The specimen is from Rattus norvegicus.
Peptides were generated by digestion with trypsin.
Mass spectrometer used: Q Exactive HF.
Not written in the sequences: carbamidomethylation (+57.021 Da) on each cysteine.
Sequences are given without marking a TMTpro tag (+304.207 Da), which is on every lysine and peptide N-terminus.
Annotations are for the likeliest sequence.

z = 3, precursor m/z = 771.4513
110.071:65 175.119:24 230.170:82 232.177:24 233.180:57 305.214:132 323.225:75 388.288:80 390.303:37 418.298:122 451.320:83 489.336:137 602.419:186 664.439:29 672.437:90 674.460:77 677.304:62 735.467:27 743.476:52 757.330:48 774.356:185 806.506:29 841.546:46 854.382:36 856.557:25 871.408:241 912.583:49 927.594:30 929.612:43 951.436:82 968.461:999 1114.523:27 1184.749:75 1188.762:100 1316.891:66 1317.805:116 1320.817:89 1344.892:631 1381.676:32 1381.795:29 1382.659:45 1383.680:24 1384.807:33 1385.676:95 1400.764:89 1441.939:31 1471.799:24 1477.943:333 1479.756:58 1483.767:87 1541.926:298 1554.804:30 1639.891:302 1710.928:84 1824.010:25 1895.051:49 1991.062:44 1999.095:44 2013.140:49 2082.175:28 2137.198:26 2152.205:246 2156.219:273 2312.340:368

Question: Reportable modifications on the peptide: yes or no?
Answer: No, none to report.

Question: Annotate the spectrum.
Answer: 175.119 (y1 +R); 677.304 (y6); 774.356 (y7 +P); 871.408 (y8 +P); 968.461 (y9 +P); 1400.764 (y10 +K); 1471.799 (y11 +A); 1639.891 (y13 +PA); 1710.928 (y14 +A); 1824.010 (y15 +L); 1895.051 (y16 +A); 418.298 (b1 +L); 489.336 (b2 +A); 602.419 (b3 +L); 841.546 (b6 +APA); 912.583 (b7 +A); 1344.892 (b8 +K); 1441.939 (b9 +P); 757.330 (y7-17); 854.382 (y8-17); 951.436 (y9-17); 664.439 (b8-17(2+)); 390.303 (a1); 1316.891 (a8); 2312.340 (p); 672.437 (internal PAAK); 305.214 (intact tag)

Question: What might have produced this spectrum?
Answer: LALAPAAKPPPPGTCSR
Match confidence: high

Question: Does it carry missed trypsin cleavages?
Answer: Missed sites: 0.

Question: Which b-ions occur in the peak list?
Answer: b1, b2, b3, b6, b7, b8 and b9.